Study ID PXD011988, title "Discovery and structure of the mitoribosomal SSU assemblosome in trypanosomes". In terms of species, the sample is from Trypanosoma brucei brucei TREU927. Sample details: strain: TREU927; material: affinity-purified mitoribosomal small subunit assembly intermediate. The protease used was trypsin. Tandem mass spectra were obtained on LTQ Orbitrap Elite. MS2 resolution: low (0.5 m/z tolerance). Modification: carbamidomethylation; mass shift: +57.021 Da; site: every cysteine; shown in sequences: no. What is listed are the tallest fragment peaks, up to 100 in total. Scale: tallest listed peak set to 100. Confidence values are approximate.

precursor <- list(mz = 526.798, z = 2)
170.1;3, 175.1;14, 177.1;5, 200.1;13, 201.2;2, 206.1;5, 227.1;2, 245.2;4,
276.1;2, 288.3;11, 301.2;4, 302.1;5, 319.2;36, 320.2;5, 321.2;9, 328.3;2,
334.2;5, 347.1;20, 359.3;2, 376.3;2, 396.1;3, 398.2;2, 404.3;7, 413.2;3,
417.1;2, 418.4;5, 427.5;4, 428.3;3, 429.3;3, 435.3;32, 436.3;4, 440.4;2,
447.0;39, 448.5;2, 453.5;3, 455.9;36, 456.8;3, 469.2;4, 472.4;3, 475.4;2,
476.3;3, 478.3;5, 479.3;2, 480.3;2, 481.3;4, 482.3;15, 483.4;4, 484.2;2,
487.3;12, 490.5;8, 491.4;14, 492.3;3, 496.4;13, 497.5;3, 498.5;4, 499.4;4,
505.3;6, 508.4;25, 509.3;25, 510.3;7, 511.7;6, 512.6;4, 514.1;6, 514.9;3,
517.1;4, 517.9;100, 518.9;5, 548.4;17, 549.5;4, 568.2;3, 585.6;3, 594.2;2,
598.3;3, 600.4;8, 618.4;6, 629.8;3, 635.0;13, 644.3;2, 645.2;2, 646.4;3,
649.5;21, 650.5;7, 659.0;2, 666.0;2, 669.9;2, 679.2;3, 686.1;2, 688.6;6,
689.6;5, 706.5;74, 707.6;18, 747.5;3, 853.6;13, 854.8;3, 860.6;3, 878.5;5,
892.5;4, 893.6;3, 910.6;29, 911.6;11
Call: AAGFGTLFLR
Confidence: 99%
Not ruled out: none
Mods: none | Calculated monoisotopic mass: 1051.5815 Da | Bond coverage: 9 of 9 | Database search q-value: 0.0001 | Taxon: Trypanosoma brucei | Neutral mass: 1051.581 Da | Residues the ladder does not order: none
Matched peaks: 175.1 y(1) +R, 288.3 y(2) +L, 435.3 y(3) +F, 548.4 y(4) +L, 649.5 y(5) +T, 706.5 y(6) +G, 853.6 y(7) +F, 910.6 y(8) +G, 455.9 y(8)^2, 491.4 y(9)^2 +A, 200.1 b(3) +AAG, 347.1 b(4) +F, 404.3 b(5) +G, 505.3 b(6) +T, 618.4 b(7) +L, 878.5 b(9) +FL, 892.5 y(8)-H2O, 482.3 y(9)-H2O^2, 487.3 b(6)-H2O, 600.4 b(7)-H2O, 860.6 b(9)-H2O, 319.2 a(4), 517.9 prec-H2O^2, 436.3 y(3) 13C, 549.5 y(4) 13C, 650.5 y(5) 13C, 707.6 y(6) 13C, 854.8 y(7) 13C, 893.6 y(8)-H2O 13C, 911.6 y(8) 13C